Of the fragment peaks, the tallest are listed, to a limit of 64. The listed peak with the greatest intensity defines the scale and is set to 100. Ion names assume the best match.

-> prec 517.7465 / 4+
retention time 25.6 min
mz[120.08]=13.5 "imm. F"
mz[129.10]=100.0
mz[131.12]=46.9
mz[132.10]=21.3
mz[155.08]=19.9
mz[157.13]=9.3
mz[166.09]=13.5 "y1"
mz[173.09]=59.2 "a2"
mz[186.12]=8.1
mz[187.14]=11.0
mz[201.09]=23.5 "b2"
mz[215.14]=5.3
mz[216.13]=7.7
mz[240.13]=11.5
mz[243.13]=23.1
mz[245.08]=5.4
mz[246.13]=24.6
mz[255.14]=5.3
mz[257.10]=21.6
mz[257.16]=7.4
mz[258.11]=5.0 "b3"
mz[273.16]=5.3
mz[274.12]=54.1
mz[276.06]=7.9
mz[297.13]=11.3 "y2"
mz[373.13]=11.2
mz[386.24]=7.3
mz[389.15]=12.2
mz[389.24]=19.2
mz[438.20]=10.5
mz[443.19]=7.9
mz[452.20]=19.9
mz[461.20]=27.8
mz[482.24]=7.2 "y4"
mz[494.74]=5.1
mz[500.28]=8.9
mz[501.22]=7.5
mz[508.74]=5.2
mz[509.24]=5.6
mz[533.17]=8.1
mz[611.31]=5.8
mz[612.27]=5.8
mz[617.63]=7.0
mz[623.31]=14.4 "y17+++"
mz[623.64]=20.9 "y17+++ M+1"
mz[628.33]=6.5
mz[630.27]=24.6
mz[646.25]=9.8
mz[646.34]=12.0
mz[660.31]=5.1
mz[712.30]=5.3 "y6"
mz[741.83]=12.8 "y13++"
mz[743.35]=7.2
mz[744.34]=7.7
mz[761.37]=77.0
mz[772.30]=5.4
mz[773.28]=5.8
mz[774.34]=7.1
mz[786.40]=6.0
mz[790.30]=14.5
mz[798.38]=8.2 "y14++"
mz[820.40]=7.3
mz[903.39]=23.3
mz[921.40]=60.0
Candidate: AEGSKINASKNQQDDGKMF
How sure: probable, 90%
Modifications: none
Molecular formula: C85H138N26O32S
Calculated mass: 2066.9691 Da
Precursor error: -5.9 ppm
Explained intensity: 19%
Taxon: Homo sapiens
Observed mass: 2066.957 Da
Residues whose order the peaks leave open: A1-E2, S4-K5, N7-Q13, G16-K17

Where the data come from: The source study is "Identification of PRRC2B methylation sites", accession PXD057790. Sample organism: Homo sapiens. The sample: strain: HEK 293T; extract: chymotrypsin digest. Proteins were proteolysed with chymotrypsin. Acquisition: HCD on Q Exactive.